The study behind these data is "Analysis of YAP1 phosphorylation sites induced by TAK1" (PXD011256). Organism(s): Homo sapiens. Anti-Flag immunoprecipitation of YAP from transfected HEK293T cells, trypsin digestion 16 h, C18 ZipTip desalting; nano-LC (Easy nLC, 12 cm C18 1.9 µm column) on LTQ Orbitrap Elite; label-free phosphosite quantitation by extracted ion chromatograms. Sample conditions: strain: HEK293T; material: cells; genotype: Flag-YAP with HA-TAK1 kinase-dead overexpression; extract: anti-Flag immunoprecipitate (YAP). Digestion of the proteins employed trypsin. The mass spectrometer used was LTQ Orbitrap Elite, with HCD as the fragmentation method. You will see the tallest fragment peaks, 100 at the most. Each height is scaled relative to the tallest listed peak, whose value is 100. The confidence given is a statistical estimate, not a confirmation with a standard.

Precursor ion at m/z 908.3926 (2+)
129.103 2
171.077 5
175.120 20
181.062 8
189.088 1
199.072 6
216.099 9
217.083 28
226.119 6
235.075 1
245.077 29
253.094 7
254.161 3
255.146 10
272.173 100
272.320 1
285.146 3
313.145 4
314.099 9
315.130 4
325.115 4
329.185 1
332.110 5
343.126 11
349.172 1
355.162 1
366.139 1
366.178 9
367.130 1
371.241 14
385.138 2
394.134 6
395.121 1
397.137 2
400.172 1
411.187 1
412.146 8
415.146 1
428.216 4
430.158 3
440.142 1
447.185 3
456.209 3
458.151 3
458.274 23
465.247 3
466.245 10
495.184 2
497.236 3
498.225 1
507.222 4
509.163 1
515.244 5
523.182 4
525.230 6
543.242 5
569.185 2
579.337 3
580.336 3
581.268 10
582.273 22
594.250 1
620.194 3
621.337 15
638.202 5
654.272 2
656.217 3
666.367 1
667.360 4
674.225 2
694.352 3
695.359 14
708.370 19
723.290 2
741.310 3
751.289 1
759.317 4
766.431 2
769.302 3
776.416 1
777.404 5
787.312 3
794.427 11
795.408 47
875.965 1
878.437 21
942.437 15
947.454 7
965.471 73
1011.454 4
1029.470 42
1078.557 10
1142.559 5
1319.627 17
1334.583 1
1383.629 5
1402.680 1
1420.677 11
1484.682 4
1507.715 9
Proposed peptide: DEST(-18.01)DSGLSM(+15.99)SSYSVPR
Certainty: 0.50
Alternatives: DESTD(-18.01)SGLSM(+15.99)SSYSVPR - 0.25; DESTDS(-18.01)GLSM(+15.99)SSYSVPR - 0.15
Localization is not certain.
Protein match: Transcriptional coactivator YAP1 (YAP1, P46937); Taxon: Homo sapiens; Observed mass: 1814.771 Da
Peaks accounted for, taking the likeliest candidate:
m/z 175.120: y1 +R
m/z 272.173: y2 +P
m/z 371.241: y3 +V
m/z 458.274: y4 +S
m/z 621.337: y5 +Y
m/z 708.370: y6 +S
m/z 795.408: y7 +S
m/z 942.437: y8 +M(+15.99)
m/z 1029.470: y9 +S
m/z 1142.559: y10 +L
m/z 1484.682: y14
m/z 245.077: b2 +DE
m/z 332.110: b3 +S
m/z 415.146: b4 +T(-18.01)
m/z 674.225: b7 +DSG
m/z 787.312: b8 +L
m/z 254.161: y2-H2O
m/z 255.146: y2-NH3
m/z 878.437: y8-CH4SO
m/z 965.471: y9-CH4SO
m/z 1011.454: y9-H2O
m/z 1078.557: y10-CH4SO
m/z 1383.629: y13-H2O
m/z 1420.677: y14-CH4SO
m/z 1507.715: y15-CH4SO
m/z 314.099: b3-H2O
m/z 397.137: b4-H2O
m/z 656.217: b7-H2O
m/z 769.302: b8-H2O
m/z 217.083: a2
m/z 759.317: a8
m/z 171.077: ST(-18.01) internal
m/z 181.062: T(-18.01)D-H2O internal
m/z 199.072: T(-18.01)D internal
m/z 235.075: SM(+15.99) internal
m/z 343.126: T(-18.01)DSG internal